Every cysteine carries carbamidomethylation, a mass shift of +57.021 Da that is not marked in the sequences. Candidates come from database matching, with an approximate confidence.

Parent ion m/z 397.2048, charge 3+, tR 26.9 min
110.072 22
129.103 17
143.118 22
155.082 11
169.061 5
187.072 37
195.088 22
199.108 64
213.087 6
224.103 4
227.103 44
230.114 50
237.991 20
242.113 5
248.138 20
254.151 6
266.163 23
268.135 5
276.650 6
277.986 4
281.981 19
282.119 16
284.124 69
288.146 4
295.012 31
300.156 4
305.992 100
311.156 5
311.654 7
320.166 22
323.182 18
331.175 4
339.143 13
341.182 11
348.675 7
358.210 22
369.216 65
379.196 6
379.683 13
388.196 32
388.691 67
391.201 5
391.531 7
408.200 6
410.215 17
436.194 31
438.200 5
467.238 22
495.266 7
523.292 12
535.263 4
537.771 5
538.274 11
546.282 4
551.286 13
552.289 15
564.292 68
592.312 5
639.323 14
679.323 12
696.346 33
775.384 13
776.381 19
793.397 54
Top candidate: PEGIPGSGHKPN
Estimated confidence: 0.99
Other contenders: none found
Modifications: none; Source protein: MAP3K12-binding inhibitory protein 1 (MBIP, Q9NS73); Organism: Homo sapiens; Neutral mass: 1188.593 Da; Residues whose order the peaks leave open: P1-E2, P11-N12
Peak annotations:
| m/z | ion |
|---|---|
| 110.072 | imm H |
| 155.082 | int PG |
| 169.061 | int EG-H2O |
| 187.072 | int EG |
| 195.088 | int GH |
| 199.108 | a2 |
| 213.087 | y2-NH3 |
| 224.103 | int PGS-H2O |
| 227.103 | b2 |
| 230.114 | y2 |
| 242.113 | int PGS |
| 248.138 | y4++ |
| 266.163 | int HK |
| 268.135 | y5-NH3++ |
| 276.650 | y5++ |
| 282.119 | int SGH |
| 284.124 | b3 |
| 300.156 | int EGI |
| 311.156 | y6-H2O++ |
| 311.654 | y6-NH3++ |
| 320.166 | y6++ |
| 323.182 | int GHK |
| 339.143 | int GSGH |
| 341.182 | y3-NH3 |
| 348.675 | y7++ |
| 358.210 | y3 |
| 379.196 | b4-H2O |
| 388.196 | y8-H2O++ |
| 388.691 | y8-NH3++ |
| 391.201 | parent-H2O+++ |
| 391.531 | parent-NH3+++ |
| 410.215 | int SGHK |
| 436.194 | int PGSGH |
| 495.266 | y4 |
| 523.292 | a6 |
| 535.263 | y5-NH3 |
| 537.771 | y11-H2O++ |
| 551.286 | b6 |
| 552.289 | y5 |
| 564.292 | int PGSGHK |
| 639.323 | y6 |
| 679.323 | y7-NH3 |
| 696.346 | y7 |
| 775.384 | y8-H2O |
| 793.397 | y8 |

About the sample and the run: Source organism: Homo sapiens. The peptide ions were fragmented by HCD.